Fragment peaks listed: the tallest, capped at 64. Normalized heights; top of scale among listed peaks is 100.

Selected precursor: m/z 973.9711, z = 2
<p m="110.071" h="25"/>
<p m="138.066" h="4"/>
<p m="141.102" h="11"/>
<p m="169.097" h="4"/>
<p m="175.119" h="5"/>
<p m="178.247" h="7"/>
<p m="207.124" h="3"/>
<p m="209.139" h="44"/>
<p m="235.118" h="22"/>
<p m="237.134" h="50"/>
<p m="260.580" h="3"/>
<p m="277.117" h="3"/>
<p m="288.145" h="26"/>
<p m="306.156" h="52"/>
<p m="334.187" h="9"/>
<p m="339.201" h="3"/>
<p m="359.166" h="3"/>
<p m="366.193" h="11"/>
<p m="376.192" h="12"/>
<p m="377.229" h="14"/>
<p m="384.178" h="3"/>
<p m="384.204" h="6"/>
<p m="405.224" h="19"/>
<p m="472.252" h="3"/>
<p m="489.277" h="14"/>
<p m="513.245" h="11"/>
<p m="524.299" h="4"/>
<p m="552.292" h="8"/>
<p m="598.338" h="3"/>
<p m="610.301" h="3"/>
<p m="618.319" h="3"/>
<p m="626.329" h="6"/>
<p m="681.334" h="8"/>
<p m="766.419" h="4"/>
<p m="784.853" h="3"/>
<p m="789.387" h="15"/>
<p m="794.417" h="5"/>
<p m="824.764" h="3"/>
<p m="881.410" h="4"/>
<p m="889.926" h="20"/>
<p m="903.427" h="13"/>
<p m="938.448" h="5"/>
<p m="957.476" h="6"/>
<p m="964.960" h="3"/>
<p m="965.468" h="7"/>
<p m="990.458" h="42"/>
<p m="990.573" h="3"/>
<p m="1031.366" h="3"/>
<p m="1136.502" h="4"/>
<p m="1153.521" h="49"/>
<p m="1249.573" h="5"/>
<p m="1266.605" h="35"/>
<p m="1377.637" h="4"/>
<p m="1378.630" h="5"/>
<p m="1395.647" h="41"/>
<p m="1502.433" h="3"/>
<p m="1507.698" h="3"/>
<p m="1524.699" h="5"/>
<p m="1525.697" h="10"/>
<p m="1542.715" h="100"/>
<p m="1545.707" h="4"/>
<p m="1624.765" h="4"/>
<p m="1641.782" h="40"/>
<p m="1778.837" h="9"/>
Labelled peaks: y14 = 1542.715, b3 = 306.156, int(HV) = 237.134, y11 = 1153.521, int(HV-28) = 209.139, y10 = 990.458, y13 = 1395.647, y15 = 1641.782, y12 = 1266.605, b3-18 = 288.145, imm H = 110.071, int(PH) = 235.118, y16(2+) = 889.926, b4 = 405.224, y8 = 789.387, a4 = 377.229, y5 = 489.277, y9 = 903.427, y4 = 376.192, int(HVFE) = 513.245, a2 = 141.102, y14-17 = 1525.697, int(PHV) = 334.187, y16 = 1778.837, b5 = 552.292, b6 = 681.334, p-18(2+) iso1 = 965.468, b8 = 957.476, int(HVF) = 384.204, y1 = 175.119, y17(2+) = 938.448, y14-18 = 1524.699, y13-17 = 1378.630, y12-17 = 1249.573, b7 = 794.417, a7 = 766.419, y11-17 = 1136.502, a5 = 524.299, b2 = 169.097, y13-18 = 1377.637, y15-17 = 1624.765, y16-17(2+) = 881.410, p-18(2+) = 964.960, y5-17 = 472.252, int(FE) = 277.117, int(PH-28) = 207.124, y4-17 = 359.166, int(PHVFE) = 610.301, y6 = 618.319
Candidates, best first:
1. APHVFELYSNGNELGSGR (99%)
PTMs: none
Elemental formula: C85H127N25O28
Intensity explained: 93%
Bonds covered: 14 of 17
Precursor neutral mass: 1945.928 Da
Residues the ladder does not order: G11-N12, G15-G17

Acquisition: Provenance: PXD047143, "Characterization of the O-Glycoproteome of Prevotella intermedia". Derived from Prevotella intermedia ATCC 25611 = DSM 20706. Sample details: strain: ATCC 25611. Protein cleavage by trypsin. Tandem mass spectra were obtained on Orbitrap Fusion Lumos.